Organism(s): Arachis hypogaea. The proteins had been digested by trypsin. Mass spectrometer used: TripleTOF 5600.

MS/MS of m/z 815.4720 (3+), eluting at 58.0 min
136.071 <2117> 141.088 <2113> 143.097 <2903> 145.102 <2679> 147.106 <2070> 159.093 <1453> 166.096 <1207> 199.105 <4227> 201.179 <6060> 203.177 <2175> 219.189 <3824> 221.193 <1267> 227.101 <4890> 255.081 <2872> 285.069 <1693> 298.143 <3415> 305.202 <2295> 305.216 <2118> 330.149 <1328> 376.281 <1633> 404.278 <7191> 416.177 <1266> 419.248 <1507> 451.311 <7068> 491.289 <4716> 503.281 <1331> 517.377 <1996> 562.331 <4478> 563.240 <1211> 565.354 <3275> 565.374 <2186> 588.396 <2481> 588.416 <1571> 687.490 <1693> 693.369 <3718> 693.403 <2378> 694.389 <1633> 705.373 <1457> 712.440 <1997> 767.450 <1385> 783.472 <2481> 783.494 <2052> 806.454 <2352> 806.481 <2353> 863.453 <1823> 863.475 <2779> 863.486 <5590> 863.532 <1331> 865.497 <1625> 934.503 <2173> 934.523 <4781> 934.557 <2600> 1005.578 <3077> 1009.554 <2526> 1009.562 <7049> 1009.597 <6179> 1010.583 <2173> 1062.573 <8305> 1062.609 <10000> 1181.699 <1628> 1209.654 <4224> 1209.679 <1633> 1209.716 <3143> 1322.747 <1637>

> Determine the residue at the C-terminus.
Lysine, written K.

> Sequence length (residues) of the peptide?
17 residues in total.

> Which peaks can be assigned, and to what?
159.093 is imm. W; 451.311 is y1; 491.289 is b1; 562.331 is b2; 565.354 is y2; 693.369 is b3; 712.440 is y3; 783.472 is y4; 806.454 is b4; 863.475 is b5; 934.503 is b6; 1009.562 is y6; 1062.573 is b8; 1209.654 is b9; 1322.747 is b10

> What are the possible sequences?
* (+304.21)-WAMLGAAGFIIPEAFNK(+304.21): 99%

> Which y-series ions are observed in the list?
y1, y2, y3, y4 and y6.